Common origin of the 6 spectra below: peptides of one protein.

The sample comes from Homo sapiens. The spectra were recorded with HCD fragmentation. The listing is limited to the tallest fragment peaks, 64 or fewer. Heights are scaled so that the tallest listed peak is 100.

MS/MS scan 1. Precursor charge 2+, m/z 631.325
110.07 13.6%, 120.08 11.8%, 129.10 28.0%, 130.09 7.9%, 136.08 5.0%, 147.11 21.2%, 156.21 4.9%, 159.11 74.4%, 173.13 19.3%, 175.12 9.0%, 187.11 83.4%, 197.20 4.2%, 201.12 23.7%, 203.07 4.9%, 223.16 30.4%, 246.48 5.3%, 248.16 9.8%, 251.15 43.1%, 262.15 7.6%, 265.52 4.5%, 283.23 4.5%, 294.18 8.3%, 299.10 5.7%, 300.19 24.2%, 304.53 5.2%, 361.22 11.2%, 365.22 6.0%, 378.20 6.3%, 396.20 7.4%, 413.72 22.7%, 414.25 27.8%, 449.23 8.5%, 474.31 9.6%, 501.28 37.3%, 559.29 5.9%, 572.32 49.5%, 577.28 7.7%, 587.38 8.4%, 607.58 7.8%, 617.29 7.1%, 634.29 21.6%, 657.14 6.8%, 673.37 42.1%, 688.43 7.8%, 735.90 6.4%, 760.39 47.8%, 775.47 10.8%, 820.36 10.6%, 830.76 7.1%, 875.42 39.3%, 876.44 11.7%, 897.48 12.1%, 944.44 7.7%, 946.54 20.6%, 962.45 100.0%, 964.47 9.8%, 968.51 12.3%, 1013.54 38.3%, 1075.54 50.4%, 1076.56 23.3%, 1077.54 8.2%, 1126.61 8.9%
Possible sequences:
* SVLSDSTASPAAR (very high, 99%)
Fragment ions: 962.45 = y10 | 187.11 = b2 | 159.11 = a2 | 1075.54 = y11 | 572.32 = y6 | 760.39 = y8 | 673.37 = y7 | 875.42 = y9 | 501.28 = y5 | 414.25 = y4 | 300.19 = b3 | 201.12 = int. LS | 173.13 = int. LS-CO | 175.12 = y1 | 944.44 = y10-H2O | 203.07 = int. SD

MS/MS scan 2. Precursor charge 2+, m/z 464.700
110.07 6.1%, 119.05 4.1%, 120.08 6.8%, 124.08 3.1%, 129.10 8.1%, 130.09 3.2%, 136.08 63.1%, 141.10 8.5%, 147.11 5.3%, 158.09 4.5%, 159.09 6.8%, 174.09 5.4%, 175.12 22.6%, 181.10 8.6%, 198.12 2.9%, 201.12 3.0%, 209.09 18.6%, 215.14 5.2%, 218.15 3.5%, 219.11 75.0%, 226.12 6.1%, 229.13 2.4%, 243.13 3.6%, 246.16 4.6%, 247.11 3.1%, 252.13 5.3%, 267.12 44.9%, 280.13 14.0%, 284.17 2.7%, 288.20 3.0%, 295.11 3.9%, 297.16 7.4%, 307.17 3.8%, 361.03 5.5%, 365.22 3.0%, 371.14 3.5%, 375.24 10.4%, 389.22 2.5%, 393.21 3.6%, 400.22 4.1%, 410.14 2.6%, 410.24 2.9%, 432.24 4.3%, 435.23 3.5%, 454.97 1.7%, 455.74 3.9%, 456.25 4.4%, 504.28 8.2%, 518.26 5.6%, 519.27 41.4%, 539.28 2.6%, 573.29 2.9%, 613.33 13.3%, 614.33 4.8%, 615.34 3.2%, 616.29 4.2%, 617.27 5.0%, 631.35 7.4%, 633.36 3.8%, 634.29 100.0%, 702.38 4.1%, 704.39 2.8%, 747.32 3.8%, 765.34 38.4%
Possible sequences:
* YMDSWAR (high, 90%)
Fragment ions: 634.29 = y5 | 136.08 = imm. Y | 267.12 = a2 | 519.27 = y4 | 765.34 = y6 | 175.12 = y1 | 159.09 = imm. W | 617.27 = y5-NH3 | 246.16 = y2 | 158.09 = y1-NH3 | 432.24 = y3 | 616.29 = y5-H2O | 295.11 = b2 | 747.32 = y6-H2O | 410.14 = b3 | 229.13 = y2-NH3

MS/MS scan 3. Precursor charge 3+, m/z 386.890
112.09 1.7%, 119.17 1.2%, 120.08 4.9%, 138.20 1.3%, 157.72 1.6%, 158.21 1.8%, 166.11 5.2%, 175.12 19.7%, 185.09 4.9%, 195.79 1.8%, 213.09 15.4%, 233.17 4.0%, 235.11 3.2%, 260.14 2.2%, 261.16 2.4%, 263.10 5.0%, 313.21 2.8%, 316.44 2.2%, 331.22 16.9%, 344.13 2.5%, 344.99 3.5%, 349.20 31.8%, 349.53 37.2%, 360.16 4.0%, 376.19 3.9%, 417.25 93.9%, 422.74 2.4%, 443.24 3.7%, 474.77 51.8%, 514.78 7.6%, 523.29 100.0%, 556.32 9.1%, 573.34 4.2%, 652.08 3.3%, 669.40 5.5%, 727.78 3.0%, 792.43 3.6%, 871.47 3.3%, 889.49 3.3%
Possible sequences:
* LPDFLLERR (high, 90%)
Fragment ions: 523.29 = y8 2+ | 417.25 = y6 2+ | 474.77 = y7 2+ | 349.53 = y8 3+ iso1 | 349.20 = y8 3+ | 175.12 = y1 | 331.22 = y2 | 213.09 = int. PD | 556.32 = y4-NH3 | 514.78 = y8-NH3 2+ | 669.40 = y5-NH3 | 166.11 = y2 2+ | 263.10 = int. DF | 185.09 = int. PD-CO | 120.08 = imm. F | 573.34 = y4 | 360.16 = int. PDF | 233.17 = int. FL-CO | 376.19 = int. DFL | 443.24 = y3-NH3 | 235.11 = int. DF-CO | 313.21 = y2-H2O | 261.16 = int. FL | 112.09 = imm. R-NH3

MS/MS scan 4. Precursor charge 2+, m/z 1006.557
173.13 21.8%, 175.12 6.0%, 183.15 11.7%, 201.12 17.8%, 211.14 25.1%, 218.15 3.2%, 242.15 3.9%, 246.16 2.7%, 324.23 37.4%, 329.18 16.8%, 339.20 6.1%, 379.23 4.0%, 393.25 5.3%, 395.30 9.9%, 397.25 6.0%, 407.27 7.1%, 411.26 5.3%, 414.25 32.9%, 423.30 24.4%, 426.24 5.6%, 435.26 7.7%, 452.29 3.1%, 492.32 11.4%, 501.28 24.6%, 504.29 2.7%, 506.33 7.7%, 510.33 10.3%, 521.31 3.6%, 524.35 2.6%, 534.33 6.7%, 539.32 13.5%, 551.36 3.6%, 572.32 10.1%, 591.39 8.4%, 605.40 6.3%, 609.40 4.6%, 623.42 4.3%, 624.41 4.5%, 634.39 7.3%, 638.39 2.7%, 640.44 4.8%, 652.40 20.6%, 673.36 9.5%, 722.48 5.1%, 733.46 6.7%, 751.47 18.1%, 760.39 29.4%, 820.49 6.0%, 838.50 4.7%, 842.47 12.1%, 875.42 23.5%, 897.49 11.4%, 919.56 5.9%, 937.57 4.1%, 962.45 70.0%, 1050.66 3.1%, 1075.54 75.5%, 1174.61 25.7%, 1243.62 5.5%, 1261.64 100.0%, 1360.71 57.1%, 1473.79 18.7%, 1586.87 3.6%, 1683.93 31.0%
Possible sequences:
* SLQPLLVSVLSDSTASPAAR (very high, 99%)
Fragment ions: 1261.64 = y13 | 1075.54 = y11 | 962.45 = y10 | 1360.71 = y14 | 324.23 = int. PLL | 414.25 = y4 | 1683.93 = y17 | 760.39 = y8 | 1174.61 = y12 | 211.14 = int. PL | 501.28 = y5 | 423.30 = int. PLLV | 875.42 = y9 | 173.13 = a2 | 652.40 = b6 | 1473.79 = y15 | 751.47 = b7 | 201.12 = b2 | 329.18 = b3 | 539.32 = b5 | 842.47 = y17 2+ | 183.15 = int. PL-CO | 897.49 = y18-H2O 2+ | 510.33 = int. PLLVS | 572.32 = y6 | 673.36 = y7 | 634.39 = b6-H2O | 733.46 = b7-H2O | 339.20 = int. LQP | 175.12 = y1 | 820.49 = b8-H2O | 919.56 = b9-H2O | 426.24 = b4 | 1243.62 = y13-H2O | 838.50 = b8 | 609.40 = int. PLLVSV | 624.41 = a6 | 937.57 = b9 | 242.15 = int. LQ | 521.31 = b5-H2O | 1586.87 = y16 | 452.29 = int. LQPL | 1050.66 = b10 | 246.16 = y2

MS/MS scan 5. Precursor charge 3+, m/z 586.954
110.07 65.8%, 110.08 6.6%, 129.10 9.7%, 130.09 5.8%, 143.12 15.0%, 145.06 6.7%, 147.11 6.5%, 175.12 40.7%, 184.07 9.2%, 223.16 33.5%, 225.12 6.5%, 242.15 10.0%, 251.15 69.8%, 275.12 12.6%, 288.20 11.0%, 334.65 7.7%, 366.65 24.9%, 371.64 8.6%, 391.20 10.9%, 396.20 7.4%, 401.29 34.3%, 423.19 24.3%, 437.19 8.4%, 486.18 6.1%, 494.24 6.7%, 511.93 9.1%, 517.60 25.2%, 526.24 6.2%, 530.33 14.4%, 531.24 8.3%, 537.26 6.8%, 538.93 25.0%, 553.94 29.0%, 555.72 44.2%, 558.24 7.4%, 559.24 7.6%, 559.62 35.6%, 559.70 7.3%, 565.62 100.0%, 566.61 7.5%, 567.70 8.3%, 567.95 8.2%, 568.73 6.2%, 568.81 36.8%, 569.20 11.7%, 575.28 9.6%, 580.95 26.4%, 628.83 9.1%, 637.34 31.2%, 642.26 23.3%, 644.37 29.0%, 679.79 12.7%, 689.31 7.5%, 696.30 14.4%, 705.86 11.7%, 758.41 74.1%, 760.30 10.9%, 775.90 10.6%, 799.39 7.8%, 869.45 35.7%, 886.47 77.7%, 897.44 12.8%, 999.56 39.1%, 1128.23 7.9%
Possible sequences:
* GSGM(+15.99)HHHLQNNELLR (very high, 99%)
Fragment ions: 565.62 = prec-CH4SO 3+ | 886.47 = y7 | 758.41 = y6 | 251.15 = int. HL | 110.07 = imm. H | 175.12 = y1 | 999.56 = y8 | 568.81 = y9 2+ | 869.45 = y7-NH3 | 401.29 = y3 | 223.16 = int. HL-CO | 637.34 = y10 2+ | 644.37 = y5 | 580.95 = prec-H2O 3+ | 538.93 = y13 3+ | 530.33 = y4 | 696.30 = b7-CH4SO | 679.79 = b12 2+ | 275.12 = int. HH | 705.86 = y11 2+ | 288.20 = y2 | 760.30 = b7 | 242.15 = int. LQ | 184.07 = b3-H2O | 628.83 = y10-NH3 2+ | 371.64 = b7-H2O 2+ | 437.19 = b8 2+ | 567.95 = y14 3+ | 799.39 = y13-NH3 2+ | 559.24 = b6-CH4SO | 558.24 = b10 2+ | 145.06 = b2 | 486.18 = b5

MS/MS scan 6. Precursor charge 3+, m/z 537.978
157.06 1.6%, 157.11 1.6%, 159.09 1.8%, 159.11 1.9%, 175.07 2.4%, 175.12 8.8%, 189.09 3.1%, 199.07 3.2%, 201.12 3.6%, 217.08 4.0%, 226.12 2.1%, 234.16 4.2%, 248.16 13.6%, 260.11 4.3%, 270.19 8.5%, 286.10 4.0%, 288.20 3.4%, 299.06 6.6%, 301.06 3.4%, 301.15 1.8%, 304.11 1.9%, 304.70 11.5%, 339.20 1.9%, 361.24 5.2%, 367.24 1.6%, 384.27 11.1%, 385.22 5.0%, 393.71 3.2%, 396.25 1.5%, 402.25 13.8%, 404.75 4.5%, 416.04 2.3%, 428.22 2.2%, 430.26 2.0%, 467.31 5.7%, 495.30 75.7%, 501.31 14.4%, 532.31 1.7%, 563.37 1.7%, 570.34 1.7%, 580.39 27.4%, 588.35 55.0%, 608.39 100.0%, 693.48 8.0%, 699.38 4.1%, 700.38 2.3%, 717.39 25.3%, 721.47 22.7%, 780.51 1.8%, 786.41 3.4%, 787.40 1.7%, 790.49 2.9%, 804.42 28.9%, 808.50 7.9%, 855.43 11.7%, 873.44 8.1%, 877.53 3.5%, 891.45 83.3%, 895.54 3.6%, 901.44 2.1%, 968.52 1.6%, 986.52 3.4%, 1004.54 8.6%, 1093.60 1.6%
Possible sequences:
* RLPQLLSSESVNLR (very high, 99%)
Fragment ions: 608.39 = b5 | 891.45 = y8 | 495.30 = b4 | 588.35 = y5 | 804.42 = y7 | 580.39 = a5 | 717.39 = y6 | 721.47 = b6 | 501.31 = y4 | 402.25 = y3 | 248.16 = b4 2+ | 304.70 = b5 2+ | 175.12 = y1 | 1004.54 = y9 | 270.19 = b2 | 873.44 = y8-H2O | 693.48 = a6 | 808.50 = b7 | 467.31 = a4 | 361.24 = b6 2+ | 385.22 = y3-NH3 | 404.75 = b7 2+ | 699.38 = y6-H2O | 217.08 = int. SE | 286.10 = int. SSE-H2O | 201.12 = int. LS | 895.54 = b8 | 877.53 = b8-H2O | 986.52 = y9-H2O | 288.20 = y2 | 786.41 = y7-H2O | 393.71 = y7-H2O 2+ | 199.07 = int. SE-H2O | 189.09 = int. SE-CO | 790.49 = b7-H2O | 175.07 = int. SS | 226.12 = int. PQ | 304.11 = int. SSE | 339.20 = int. LPQ | 301.15 = int. SVN | 780.51 = a7 | 570.34 = y5-H2O | 787.40 = y7-NH3 | 1093.60 = b10-H2O | 157.06 = int. SS-H2O | 157.11 = y1-H2O | 367.24 = b3

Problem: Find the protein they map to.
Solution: Interferon-related developmental regulator 2 (IFRD2, Q12894).

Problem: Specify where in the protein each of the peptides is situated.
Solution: LPDFLLERR (108-116), SLQPLLVSVLSDSTASPAAR (161-180), SVLSDSTASPAAR (168-180), RLPQLLSSESVNLR (264-277), YMDSWAR (358-364), GSGMHHHLQNNELLR (376-390).

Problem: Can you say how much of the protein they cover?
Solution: Of the 442 residues in the protein, the peptides cover 65, or 15%.